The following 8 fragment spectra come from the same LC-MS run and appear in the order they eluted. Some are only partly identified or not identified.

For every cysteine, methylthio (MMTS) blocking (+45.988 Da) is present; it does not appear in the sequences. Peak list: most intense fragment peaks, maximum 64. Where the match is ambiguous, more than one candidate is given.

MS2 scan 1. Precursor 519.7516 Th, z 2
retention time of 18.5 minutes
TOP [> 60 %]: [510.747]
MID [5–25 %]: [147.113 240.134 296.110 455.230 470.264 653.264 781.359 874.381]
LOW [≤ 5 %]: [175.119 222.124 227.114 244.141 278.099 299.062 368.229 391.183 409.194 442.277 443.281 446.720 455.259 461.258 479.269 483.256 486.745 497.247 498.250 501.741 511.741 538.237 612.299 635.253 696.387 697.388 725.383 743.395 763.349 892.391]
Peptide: EKKDELCK
Match confidence: 0.99
Competing matches: none
Peak annotations: 147.113 = y1+, 240.134 = b2-H2O+, 278.099 = y2-H2O+, 296.110 = y2+, 368.229 = b3-H2O+, 391.183 = y6++, 409.194 = y3+, 446.720 = y7-NH3++, 455.230 = y7++, 483.256 = b4-H2O+, 510.747 = precursor-H2O++, 538.237 = y4+, 612.299 = b5-H2O+, 635.253 = y5-H2O+, 653.264 = y5+, 725.383 = b6-H2O+, 743.395 = b6+, 763.349 = y6-H2O+, 781.359 = y6+, 874.381 = b7-H2O+, 892.391 = b7+

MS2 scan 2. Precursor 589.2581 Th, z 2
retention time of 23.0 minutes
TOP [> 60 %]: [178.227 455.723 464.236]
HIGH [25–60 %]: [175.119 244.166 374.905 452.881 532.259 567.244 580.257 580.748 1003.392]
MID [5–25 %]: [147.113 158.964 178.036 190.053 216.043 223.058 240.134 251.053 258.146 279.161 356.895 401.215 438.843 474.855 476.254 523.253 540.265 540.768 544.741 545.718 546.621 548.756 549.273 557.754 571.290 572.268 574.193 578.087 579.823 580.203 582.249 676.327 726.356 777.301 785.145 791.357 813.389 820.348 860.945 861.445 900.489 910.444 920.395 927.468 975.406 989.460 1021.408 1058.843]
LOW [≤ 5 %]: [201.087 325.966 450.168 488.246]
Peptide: CTPSGERPER
Match confidence: 0.80
Competing matches: other 0.20
Peak annotations: 175.119 = y1+, 223.058 = a2+, 251.053 = b2+, 401.215 = y3+, 455.723 = y8-NH3++, 464.236 = y8++, 580.257 = precursor-H2O++, 580.748 = precursor-NH3++, 726.356 = y6-NH3+, 777.301 = b7+, 813.389 = y7-NH3+, 910.444 = y8-NH3+, 927.468 = y8+, 975.406 = a9+, 1003.392 = b9+

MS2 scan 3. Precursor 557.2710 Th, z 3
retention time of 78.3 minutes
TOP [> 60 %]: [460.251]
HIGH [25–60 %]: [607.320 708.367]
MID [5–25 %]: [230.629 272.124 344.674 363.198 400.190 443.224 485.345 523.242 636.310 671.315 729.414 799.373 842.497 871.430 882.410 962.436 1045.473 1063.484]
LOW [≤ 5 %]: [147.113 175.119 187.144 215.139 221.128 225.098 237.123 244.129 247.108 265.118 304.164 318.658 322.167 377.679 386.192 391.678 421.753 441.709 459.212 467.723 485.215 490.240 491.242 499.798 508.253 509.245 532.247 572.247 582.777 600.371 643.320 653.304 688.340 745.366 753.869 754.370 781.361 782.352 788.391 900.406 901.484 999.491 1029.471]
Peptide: YPSHSVQYTFPSTR
Match confidence: 0.99
Competing matches: none
Peak annotations: 175.119 = y1+, 225.098 = int SH, 230.629 = y4++, 237.123 = int YT-CO, 247.108 = int YT-H2O, 265.118 = int YT, 304.164 = y5++, 363.198 = y3+, 391.678 = b7-NH3++, 400.190 = b7++, 443.224 = y4-NH3+, 460.251 = y4+, 485.215 = b4+, 491.242 = y8-H2O++, 508.253 = int PSHSV, 523.242 = b9-H2O++, 532.247 = b9++, 572.247 = b5+, 607.320 = y5+, 636.310 = int PSHSVQ, 643.320 = a6+, 653.304 = b6-H2O+, 671.315 = b6+, 708.367 = y6+, 753.869 = y13++, 754.370 = y13++ isotope, 781.361 = b7-H2O+, 782.352 = b7-NH3+, 799.373 = b7+, 871.430 = y7+, 962.436 = b8+, 999.491 = y8+, 1045.473 = b9-H2O+, 1063.484 = b9+

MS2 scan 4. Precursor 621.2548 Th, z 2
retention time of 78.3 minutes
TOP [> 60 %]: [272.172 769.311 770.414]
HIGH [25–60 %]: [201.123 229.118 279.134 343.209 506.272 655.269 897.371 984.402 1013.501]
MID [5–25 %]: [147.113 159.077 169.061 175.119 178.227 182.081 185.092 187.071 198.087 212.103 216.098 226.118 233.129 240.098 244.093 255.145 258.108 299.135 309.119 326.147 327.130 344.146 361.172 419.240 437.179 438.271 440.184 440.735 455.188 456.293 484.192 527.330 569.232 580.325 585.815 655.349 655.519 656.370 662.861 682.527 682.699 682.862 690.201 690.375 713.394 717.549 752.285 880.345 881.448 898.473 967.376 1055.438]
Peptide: EGASQNCSFPR
Match confidence: 0.99
Competing matches: none
Peak annotations: 159.077 = a2+, 169.061 = b2-H2O+, 175.119 = y1+, 187.071 = b2+, 198.087 = int SQ-H2O, 216.098 = int SQ, 240.098 = b3-H2O+, 255.145 = y2-NH3+, 258.108 = b3+, 272.172 = y2+, 327.130 = b4-H2O+, 419.240 = y3+, 440.184 = y7-H2O++, 455.188 = b5-H2O+, 484.192 = y8-NH3++, 506.272 = y4+, 569.232 = b6-H2O+, 655.269 = y5+, 752.285 = y6-NH3+, 769.311 = y6+, 880.345 = y7-NH3+, 897.371 = y7+, 967.376 = y8-NH3+, 984.402 = y8+, 1055.438 = y9+

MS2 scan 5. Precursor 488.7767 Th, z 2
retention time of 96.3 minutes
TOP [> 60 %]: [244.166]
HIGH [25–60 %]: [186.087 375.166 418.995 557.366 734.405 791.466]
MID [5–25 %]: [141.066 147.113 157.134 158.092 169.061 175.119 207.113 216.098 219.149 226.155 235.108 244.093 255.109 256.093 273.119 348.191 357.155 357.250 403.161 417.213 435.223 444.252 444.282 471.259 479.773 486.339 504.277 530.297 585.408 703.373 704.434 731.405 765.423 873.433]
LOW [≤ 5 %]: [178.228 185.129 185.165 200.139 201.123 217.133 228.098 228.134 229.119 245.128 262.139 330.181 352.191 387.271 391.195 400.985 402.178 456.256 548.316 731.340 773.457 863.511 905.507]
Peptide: ANSFISIPK
Match confidence: 0.99
Competing matches: none
Peak annotations: 147.113 = y1+, 158.092 = a2+, 169.061 = b2-NH3+, 186.087 = b2+, 201.123 = int IS, 207.113 = int SF-CO, 226.155 = y2-H2O+, 235.108 = int SF, 244.166 = y2+, 255.109 = b3-H2O+, 256.093 = b3-NH3+, 273.119 = b3+, 330.181 = int SFI-H2O, 348.191 = int SFI, 357.250 = y3+, 402.178 = b4-H2O+, 403.161 = b4-NH3+, 435.223 = int SFIS, 444.252 = y8-H2O++, 444.282 = y4+, 479.773 = precursor-H2O++, 557.366 = y5+, 704.434 = y6+, 773.457 = y7-H2O+, 791.466 = y7+, 905.507 = y8+

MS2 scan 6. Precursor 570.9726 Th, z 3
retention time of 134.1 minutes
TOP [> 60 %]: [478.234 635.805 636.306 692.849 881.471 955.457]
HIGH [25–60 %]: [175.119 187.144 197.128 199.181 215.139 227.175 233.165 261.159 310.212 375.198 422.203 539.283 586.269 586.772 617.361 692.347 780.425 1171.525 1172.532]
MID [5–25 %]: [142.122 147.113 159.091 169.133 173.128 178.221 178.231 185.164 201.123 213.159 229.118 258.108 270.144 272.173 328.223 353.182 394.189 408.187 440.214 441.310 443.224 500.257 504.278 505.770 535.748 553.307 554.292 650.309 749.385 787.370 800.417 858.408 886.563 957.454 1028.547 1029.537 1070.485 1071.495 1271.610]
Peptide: LTIIVTDPAHCNVLR
Match confidence: 0.99
Competing matches: none
Peak annotations: 175.119 = y1+, 187.144 = a2+, 197.128 = b2-H2O+, 215.139 = b2+, 310.212 = b3-H2O+, 328.223 = b3+, 394.189 = y6++, 441.310 = b4+, 478.234 = y8++, 535.748 = y9++, 586.269 = y10++, 586.772 = y10++ isotope, 635.805 = y11++, 636.306 = y11++ isotope, 650.309 = y5+, 692.347 = y12++, 692.849 = y12++ isotope, 787.370 = y6+, 858.408 = y7+, 955.457 = y8+, 1070.485 = y9+, 1171.525 = y10+, 1172.532 = y10+ isotope

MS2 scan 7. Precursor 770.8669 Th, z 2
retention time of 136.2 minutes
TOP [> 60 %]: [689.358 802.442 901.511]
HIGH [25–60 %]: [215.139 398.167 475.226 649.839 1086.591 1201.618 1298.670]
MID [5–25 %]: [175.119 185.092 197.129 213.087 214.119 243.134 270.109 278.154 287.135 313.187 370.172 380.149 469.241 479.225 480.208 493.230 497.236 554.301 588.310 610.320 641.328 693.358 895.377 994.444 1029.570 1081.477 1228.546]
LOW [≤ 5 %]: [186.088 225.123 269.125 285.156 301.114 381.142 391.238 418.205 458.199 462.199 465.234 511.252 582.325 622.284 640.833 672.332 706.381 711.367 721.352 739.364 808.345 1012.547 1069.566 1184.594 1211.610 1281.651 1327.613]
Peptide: VNVFSVSQCENIR
Match confidence: 0.90
Competing matches: none
Peak annotations: 175.119 = y1+, 214.119 = b2+, 313.187 = b3+, 808.345 = y6+, 895.377 = y7+, 994.444 = y8+, 1081.477 = y9+, 1228.546 = y10+, 1327.613 = y11+

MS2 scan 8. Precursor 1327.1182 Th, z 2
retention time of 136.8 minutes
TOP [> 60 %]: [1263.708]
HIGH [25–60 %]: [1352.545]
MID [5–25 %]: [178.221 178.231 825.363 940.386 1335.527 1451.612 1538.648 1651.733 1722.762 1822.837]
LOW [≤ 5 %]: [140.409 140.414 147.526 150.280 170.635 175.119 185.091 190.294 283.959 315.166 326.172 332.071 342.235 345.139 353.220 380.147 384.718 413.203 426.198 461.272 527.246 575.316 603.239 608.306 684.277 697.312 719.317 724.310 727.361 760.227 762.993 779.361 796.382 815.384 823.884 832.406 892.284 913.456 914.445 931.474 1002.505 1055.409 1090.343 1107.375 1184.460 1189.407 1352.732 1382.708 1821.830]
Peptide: VSTTENSLVALSVPAEDDTCNSQVK
Match confidence: 0.99
Competing matches: none
Peak annotations: 315.166 = int NSL, 345.139 = int TEN, 461.272 = y4+, 575.316 = y5+, 719.317 = b7+, 724.310 = y6+, 815.384 = b8-NH3+, 825.363 = y7+, 832.406 = b8+, 913.456 = b9-H2O+, 914.445 = b9-NH3+, 931.474 = b9+, 940.386 = y8+, 1002.505 = b10+, 1055.409 = y9+, 1184.460 = y10+, 1335.527 = y12-NH3+, 1352.545 = y12+, 1451.612 = y13+, 1538.648 = y14+, 1651.733 = y15+, 1722.762 = y16+, 1821.830 = y17+, 1822.837 = y17+ isotope

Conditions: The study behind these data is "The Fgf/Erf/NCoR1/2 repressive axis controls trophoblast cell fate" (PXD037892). Source organism: Mus musculus. Proteins were proteolysed with trypsin. Fragmented using HCD.